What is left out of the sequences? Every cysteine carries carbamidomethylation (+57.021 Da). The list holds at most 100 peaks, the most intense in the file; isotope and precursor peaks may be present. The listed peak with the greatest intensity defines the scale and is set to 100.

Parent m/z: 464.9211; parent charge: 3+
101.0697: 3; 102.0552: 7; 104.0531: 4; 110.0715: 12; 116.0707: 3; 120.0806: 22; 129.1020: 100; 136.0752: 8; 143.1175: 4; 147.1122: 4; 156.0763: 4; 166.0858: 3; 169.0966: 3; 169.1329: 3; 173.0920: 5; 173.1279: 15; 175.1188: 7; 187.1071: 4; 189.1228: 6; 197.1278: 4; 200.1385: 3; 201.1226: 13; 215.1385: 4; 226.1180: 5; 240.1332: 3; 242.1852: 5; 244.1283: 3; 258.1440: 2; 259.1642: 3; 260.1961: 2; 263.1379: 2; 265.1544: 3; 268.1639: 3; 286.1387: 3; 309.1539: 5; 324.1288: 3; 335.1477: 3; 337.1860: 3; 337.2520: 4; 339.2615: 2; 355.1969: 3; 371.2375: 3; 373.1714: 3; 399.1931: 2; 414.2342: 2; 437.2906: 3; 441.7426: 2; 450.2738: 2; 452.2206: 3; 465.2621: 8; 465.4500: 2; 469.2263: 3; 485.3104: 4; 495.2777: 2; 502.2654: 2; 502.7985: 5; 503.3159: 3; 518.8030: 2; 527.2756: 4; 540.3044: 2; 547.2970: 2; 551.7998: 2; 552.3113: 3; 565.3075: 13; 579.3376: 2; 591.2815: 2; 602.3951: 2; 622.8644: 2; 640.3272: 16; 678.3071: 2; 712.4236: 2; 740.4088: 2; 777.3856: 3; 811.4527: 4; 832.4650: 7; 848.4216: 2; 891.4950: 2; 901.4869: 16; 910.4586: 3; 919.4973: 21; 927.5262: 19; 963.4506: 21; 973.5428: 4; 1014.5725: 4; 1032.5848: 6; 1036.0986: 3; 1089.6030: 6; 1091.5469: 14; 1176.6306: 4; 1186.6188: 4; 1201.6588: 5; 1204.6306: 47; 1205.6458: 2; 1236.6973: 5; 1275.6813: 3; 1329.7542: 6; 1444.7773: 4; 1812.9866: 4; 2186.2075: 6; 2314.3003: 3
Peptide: IKGEHPGLSIGDVA
Probability correct: 99%
Molecular formula: C61H101N17O20
Explained intensity: 32%
Backbone bonds with an ion: 8 of 13
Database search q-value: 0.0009
Precursor neutral mass: 1391.741 Da
Residues whose order the peaks leave open: G3-H5, P6-L8, V13-A14
Interpreted peaks: 189.1228 (y2 +VA) | 640.3272 (y13(2+)) | 242.1852 (b2 +IK) | 565.3075 (b5 +GEH) | 832.4650 (b8 +PGL) | 919.4973 (b9 +S) | 1032.5848 (b10 +I) | 1089.6030 (b11 +G) | 1204.6306 (b12 +D) | 286.1387 (y3-H2O) | 547.2970 (b5-H2O) | 901.4869 (b9-H2O) | 1014.5725 (b10-H2O) | 1186.6188 (b12-H2O) | 1176.6306 (a12) | 240.1332 (int GLS-H2O) | 258.1440 (int GLS) | 268.1639 (int PGL) | 324.1288 (int GEH) | 355.1969 (int PGLS) | 373.1714 (int SIGD) | 452.2206 (int KGEH) | 102.0552 (imm E) | 110.0715 (imm H)

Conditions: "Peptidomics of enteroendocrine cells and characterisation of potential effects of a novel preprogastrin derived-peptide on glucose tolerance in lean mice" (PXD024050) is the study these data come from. The sample is from Mus musculus. Sample preparation did not include digestion with a protease. Instrument used: Q Exactive.